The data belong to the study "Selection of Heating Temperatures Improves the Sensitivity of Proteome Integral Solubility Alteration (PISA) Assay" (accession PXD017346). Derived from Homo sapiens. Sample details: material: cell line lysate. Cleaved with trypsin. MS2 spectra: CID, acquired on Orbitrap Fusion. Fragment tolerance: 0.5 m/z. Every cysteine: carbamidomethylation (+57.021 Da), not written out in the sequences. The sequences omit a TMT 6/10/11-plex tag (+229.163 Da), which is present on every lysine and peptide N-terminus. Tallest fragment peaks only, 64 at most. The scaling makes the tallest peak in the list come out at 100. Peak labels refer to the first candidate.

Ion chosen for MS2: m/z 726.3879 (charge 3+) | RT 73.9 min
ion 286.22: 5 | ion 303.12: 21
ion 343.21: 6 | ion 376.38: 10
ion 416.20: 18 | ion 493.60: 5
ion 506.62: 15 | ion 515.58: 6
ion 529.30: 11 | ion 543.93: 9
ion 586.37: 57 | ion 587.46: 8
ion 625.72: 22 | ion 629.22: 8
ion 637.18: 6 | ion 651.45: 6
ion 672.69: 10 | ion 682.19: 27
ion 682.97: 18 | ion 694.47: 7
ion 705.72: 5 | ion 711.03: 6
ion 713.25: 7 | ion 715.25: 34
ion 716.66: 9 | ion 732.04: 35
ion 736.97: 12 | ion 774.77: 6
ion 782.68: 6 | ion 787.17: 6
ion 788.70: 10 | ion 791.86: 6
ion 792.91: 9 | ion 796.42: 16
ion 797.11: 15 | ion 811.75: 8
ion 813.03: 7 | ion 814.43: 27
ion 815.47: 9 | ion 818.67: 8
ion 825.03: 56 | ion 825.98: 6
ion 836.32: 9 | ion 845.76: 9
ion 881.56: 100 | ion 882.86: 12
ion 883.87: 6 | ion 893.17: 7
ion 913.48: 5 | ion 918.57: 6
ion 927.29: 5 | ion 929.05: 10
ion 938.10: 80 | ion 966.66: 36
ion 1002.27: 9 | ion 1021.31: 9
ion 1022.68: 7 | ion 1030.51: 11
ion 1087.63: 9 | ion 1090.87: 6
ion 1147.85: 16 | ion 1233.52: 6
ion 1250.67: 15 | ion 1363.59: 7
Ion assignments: 303.12: y3, 343.21: b1, 416.20: y4, 529.30: y5, 586.37: y6, 587.46: y6 isotope, 625.72: b9^2+, 682.19: b10^2+, 715.25: y7, 732.04: b11^2+, 796.42: b12^2+ or y8-H2O, 811.75: y15^2+, 814.43: y8, 815.47: y8 isotope, 825.03: b13^2+, 881.56: b14^2+, 913.48: b6-H2O, 929.05: b15-H2O^2+, 938.10: b15^2+, 966.66: b16^2+, 1002.27: b17^2+, 1030.51: b7, 1087.63: b8, 1250.67: b9, 1363.59: b10
Best candidate: LPDDCTVGYIVEGLLGAR 0.99
Modified residues: only the fixed ones; Molecular formula: C93[13C]4H158N23[15N]O30S; Error: +0.8 ppm; Explained intensity: 67%; Bond coverage: 13 of 17; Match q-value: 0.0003; Taxon: Homo sapiens; Order taken from the database: P2-D3, D4-V7